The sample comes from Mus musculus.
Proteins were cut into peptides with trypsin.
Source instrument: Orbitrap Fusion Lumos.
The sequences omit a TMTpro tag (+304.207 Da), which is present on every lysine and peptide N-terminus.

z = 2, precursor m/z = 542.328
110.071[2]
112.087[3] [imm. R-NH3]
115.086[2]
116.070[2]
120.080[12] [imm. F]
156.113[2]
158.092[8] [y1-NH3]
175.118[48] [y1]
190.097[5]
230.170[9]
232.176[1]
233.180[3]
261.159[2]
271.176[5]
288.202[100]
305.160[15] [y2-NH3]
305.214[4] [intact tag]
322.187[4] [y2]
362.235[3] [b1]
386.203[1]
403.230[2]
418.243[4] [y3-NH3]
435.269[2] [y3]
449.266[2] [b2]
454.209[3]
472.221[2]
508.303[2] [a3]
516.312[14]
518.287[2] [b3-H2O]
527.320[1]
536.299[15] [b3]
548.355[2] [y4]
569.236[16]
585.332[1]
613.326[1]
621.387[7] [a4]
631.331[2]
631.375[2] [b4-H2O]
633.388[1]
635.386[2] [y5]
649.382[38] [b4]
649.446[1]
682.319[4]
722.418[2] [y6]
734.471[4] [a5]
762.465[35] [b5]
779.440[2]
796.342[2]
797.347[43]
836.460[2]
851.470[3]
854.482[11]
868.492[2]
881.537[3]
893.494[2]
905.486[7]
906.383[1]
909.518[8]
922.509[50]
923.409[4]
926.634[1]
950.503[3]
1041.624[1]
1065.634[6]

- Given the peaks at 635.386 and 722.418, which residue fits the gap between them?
  gap=87.032; residue=serine (S); residue mass=87.032

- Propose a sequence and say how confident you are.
  GSSLLFR
P(correct): 99%